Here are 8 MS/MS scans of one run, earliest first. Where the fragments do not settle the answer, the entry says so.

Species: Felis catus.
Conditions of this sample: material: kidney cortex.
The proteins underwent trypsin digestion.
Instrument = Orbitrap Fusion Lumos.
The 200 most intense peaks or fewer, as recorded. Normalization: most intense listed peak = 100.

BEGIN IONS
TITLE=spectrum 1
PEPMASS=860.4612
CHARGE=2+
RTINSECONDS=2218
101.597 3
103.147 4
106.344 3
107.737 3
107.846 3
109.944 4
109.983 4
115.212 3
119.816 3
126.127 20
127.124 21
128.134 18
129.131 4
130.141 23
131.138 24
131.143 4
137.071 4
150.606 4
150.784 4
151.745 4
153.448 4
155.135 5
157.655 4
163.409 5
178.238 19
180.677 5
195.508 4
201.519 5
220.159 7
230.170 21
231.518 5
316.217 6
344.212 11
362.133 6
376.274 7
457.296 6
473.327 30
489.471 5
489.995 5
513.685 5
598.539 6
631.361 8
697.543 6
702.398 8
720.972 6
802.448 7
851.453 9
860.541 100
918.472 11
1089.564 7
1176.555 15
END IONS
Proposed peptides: {"(tmt)-NLSSATDEEAPK(tmt)": "high, 99%"}
Peaks accounted for: y2 (473.33), reporter (131.14), reporter (130.14), whole tag (230.17), reporter (127.12), reporter (126.13), reporter (128.13), b9 (1176.56), b7 (918.47), b1 (344.21), parent-H2O++ (851.45), b5 (702.40), b4 (631.36), y5 (802.45), y1 (376.27), y8 (1089.56), b2 (457.30), a1 (316.22), reporter (131.14), reporter (129.13)

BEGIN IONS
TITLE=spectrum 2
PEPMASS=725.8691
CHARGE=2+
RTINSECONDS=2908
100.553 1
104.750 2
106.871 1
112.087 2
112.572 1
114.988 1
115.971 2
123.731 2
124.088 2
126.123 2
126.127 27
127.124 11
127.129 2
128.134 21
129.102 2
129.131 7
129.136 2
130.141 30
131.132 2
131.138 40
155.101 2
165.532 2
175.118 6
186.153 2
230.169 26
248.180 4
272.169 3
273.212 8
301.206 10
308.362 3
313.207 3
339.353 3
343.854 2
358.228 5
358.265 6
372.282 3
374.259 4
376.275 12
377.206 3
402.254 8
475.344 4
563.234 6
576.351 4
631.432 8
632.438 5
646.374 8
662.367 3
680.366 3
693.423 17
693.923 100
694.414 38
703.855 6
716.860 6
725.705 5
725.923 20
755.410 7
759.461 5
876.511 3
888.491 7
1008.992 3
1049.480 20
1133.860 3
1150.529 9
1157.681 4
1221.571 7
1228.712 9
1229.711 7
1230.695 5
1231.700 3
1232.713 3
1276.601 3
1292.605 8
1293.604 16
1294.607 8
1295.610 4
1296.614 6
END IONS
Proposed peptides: {"(tmt)-ATPFIEC(cam)NGGR": "high, 99%"}
Peaks accounted for: reporter (131.14), reporter (130.14), reporter (126.13), whole tag (230.17), reporter (128.13), y9 (1049.48), reporter (127.12), b1 (301.21), y10 (1150.53), a1 (273.21), b4 (646.37), b2 (402.25), reporter (129.13), parent-H2O++ (716.86), y1 (175.12), y5 (563.23), b5 (759.46), a2 (374.26), reporter (131.13), reporter (126.12), reporter (129.14), reporter (127.13), imm(R-NH3) (112.09)

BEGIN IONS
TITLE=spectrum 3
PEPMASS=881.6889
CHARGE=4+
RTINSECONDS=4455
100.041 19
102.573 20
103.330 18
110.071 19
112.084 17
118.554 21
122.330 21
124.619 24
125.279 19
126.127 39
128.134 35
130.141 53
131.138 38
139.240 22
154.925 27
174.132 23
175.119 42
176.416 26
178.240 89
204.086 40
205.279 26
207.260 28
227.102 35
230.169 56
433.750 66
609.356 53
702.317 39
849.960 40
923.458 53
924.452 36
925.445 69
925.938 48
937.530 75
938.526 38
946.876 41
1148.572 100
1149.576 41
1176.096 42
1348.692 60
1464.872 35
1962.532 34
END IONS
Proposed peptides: {"(tmt)-LEHLSGAPEPDGLEPSGPEPHPGAPPPQEAER": "low, 60%", "anything else": "low, 40%"}
Peaks accounted for: y11 (1148.57), b7 (937.53), y18++ (925.45), b6++ (433.75), whole tag (230.17), b3 (609.36), reporter (130.14), y8 (923.46), y1 (175.12), y11 M+1 (1149.58), reporter (126.13), b7 M+1 (938.53), reporter (131.14), reporter (128.13), imm(H) (110.07)

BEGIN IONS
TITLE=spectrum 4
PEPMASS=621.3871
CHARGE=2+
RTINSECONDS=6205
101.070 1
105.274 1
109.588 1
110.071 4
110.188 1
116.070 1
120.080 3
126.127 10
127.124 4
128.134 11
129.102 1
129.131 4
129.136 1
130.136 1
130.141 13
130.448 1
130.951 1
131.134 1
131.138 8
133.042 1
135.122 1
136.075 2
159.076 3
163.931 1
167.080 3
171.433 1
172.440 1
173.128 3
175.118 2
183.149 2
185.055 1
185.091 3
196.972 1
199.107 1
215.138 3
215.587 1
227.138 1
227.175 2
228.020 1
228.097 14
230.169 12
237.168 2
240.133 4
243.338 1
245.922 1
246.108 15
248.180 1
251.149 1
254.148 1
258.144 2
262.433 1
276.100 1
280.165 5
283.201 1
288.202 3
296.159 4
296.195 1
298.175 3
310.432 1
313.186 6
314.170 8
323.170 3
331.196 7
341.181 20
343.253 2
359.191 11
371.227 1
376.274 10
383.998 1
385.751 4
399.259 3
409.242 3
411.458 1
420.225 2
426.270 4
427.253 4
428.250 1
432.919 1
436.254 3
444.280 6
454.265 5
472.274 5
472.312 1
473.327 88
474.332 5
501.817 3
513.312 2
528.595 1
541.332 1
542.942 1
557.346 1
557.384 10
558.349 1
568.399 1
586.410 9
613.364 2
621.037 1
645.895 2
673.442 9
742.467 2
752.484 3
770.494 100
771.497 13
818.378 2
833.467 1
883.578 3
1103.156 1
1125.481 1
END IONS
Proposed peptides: unknown

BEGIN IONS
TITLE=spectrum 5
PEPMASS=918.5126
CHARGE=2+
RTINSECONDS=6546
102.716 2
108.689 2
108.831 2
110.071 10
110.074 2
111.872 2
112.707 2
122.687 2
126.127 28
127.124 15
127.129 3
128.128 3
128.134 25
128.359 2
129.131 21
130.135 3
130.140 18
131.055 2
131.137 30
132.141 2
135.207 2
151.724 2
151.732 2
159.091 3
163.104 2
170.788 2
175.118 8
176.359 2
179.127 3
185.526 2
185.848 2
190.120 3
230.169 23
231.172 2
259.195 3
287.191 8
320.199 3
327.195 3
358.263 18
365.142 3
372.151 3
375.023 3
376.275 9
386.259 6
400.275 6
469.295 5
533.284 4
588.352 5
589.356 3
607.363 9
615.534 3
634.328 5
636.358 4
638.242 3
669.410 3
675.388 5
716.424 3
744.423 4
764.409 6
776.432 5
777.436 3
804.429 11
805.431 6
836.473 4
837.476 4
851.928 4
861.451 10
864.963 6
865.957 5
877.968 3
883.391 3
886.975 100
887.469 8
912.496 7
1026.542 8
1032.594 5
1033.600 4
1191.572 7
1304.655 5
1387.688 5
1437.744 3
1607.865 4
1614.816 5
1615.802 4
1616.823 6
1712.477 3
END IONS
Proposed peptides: {"(tmt)-GLTSSEPVSIMEK(tmt)": "fairly high, 90%"}
Peaks accounted for: reporter (131.14), reporter (126.13), reporter (128.13), whole tag (230.17), reporter (129.13), reporter (130.14), y1-H2O (358.26), reporter (127.12), b6 (804.43), y1 (376.28), b1 (287.19), b6 M+1 (805.43), b2 (400.28), a6 (776.43), b5 (675.39), b4 (588.35), y7 (1032.59), y5 (836.47), y5 M+1 (837.48), y7 M+1 (1033.60), y3 (636.36), reporter (127.13), reporter (128.13), b4 M+1 (589.36), a6 M+1 (777.44), reporter (130.14), a1 (259.20), whole tag M+1 (231.17), reporter M+1 (132.14)

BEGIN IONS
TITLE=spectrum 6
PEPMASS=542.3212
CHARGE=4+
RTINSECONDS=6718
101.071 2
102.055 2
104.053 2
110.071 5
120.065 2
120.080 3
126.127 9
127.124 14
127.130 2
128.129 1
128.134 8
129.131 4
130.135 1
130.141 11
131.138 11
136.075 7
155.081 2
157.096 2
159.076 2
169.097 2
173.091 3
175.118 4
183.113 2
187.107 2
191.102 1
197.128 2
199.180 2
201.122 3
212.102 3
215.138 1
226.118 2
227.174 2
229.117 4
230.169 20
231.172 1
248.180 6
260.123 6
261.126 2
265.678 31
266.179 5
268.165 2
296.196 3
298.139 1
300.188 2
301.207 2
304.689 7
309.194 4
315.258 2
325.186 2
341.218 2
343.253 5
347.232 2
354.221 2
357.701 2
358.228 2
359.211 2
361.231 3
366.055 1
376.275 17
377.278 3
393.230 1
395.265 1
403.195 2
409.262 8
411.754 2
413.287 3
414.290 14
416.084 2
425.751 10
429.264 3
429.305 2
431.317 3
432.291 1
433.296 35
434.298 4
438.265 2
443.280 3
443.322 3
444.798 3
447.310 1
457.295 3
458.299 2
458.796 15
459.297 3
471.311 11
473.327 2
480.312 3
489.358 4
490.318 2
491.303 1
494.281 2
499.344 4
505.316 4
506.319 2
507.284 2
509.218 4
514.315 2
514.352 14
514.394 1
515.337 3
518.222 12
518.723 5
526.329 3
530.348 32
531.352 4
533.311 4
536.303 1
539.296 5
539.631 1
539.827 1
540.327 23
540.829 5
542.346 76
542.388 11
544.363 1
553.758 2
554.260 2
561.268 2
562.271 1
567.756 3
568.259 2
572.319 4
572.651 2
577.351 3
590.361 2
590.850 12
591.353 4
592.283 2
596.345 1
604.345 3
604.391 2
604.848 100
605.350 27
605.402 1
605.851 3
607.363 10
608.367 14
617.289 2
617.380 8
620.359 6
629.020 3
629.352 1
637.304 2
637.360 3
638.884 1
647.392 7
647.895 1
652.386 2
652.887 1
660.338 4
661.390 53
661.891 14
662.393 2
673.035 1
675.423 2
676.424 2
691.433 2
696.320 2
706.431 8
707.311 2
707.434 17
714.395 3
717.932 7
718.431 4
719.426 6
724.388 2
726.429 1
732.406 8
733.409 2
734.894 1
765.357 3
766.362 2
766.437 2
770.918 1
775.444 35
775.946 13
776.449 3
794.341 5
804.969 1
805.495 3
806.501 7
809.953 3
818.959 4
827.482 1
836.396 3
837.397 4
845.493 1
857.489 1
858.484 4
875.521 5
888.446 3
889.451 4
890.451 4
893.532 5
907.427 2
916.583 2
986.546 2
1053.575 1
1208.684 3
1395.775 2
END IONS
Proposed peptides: no reliable match
A peptide near this m/z would explain some peaks: (tmt)-EYDQALADLK(tmt), 3+, precursor 541.97. Ions: y1 (376.28), y2 (489.36), y3 (604.39), b3 (637.30), y4 (675.42), b4 (765.36), b5 (836.40)

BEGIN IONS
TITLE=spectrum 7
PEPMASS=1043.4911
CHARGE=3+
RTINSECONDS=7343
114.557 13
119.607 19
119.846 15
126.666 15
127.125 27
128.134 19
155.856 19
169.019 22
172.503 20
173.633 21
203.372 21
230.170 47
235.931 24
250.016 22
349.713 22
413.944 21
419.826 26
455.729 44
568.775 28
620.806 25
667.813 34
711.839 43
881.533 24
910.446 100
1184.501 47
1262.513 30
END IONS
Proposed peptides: {"(tmt)-EAHDLDPESQAALFLGQQEGDRSEEQ": "low, 60%", "anything else": "low, 40%"}
Peaks accounted for: b6 (910.45), whole tag (230.17), b6++ (455.73), b11++ (711.84), b10-NH3++ (667.81), y11 (1262.51), b8++ (568.78), reporter (127.13), reporter (128.13)

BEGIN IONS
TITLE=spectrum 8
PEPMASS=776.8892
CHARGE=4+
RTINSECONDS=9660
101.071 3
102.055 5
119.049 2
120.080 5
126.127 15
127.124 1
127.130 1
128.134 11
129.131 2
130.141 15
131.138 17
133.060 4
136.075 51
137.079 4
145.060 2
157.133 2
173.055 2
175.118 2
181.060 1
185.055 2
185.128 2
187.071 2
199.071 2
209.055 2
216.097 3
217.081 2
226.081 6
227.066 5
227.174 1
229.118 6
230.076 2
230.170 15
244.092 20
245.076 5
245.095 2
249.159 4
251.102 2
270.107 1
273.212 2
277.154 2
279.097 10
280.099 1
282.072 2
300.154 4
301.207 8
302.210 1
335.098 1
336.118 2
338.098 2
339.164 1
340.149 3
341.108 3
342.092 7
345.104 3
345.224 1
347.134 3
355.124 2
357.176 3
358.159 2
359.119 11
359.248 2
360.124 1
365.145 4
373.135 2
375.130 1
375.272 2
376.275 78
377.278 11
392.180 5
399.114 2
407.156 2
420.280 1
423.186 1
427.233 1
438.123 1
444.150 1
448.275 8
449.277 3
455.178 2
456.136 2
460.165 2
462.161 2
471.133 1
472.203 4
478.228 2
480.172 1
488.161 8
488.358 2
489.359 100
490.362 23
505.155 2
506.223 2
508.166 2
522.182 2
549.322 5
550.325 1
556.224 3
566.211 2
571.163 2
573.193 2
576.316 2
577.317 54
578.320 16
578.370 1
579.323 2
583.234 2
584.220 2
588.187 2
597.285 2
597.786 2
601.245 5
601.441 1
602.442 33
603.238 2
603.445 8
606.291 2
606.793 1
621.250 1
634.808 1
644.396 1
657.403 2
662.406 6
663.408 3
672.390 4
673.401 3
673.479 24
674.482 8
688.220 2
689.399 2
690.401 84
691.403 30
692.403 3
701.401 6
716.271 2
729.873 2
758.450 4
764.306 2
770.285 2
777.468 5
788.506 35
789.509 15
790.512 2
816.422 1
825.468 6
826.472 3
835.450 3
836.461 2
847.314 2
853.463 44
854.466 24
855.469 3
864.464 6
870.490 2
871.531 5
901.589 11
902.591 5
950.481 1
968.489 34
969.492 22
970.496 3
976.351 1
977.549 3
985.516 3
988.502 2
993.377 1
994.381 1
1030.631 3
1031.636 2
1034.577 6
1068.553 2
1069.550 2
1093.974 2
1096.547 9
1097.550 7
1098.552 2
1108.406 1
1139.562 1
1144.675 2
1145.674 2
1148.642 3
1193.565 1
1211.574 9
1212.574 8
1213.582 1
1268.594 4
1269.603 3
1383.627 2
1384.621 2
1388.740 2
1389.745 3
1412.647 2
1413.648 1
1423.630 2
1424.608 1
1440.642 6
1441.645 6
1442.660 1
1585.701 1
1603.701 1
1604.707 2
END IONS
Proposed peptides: no confident match